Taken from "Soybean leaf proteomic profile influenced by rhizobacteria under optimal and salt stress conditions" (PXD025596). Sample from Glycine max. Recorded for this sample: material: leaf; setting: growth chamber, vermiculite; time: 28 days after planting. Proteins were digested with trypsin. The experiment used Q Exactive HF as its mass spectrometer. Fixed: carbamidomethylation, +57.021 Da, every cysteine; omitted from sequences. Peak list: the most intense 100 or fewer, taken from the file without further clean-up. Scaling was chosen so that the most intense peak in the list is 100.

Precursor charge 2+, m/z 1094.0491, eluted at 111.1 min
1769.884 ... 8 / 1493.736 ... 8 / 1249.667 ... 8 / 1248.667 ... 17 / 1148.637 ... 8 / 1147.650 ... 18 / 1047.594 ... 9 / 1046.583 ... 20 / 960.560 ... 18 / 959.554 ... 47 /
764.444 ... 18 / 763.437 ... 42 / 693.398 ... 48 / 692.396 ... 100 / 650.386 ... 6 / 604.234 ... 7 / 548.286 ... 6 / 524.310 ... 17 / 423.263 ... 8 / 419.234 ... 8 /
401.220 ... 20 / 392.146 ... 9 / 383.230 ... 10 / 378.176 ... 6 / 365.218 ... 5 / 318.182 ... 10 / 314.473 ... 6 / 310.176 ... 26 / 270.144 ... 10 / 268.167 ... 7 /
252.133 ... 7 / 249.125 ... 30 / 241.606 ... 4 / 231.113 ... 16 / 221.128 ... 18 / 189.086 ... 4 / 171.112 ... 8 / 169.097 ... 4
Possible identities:
* GIFTFEDETTSPVAPATLYK	0.99
Intensity explained: 92%
Bonds covered: 12 of 19
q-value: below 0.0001
Observed mass: 2186.084 Da
Stretches of unproven order: G1-I2, F5-E8, P12-V13, P15-A16, Y19-K20
Annotated peaks:
| m/z | ion |
|---|---|
| 310.18 | y2 |
| 423.26 | y3 |
| 524.31 | y4 |
| 692.40 | y6 |
| 763.44 | y7 |
| 959.55 | y9 |
| 1046.58 | y10 |
| 1147.65 | y11 |
| 1248.67 | y12 |
| 171.11 | b2 |
| 318.18 | b3 |
| 419.23 | b4 |
| 401.22 | b4-H2O |
| 548.29 | b5-H2O |
| 169.10 | int AP |
| 189.09 | int TS |
| 221.13 | int FT-CO |
| 231.11 | int FT-H2O |
| 249.13 | int FT |
| 252.13 | int PAT-H2O |
| 268.17 | int PVA |
| 270.14 | int PAT |
| 365.22 | int PVAP |
| 383.23 | int PATL |
| 392.15 | int FED |
| 693.40 | y6 M+1 |
| 764.44 | y7 M+1 |
| 960.56 | y9 M+1 |
| 1047.59 | y10 M+1 |
| 1249.67 | y12 M+1 |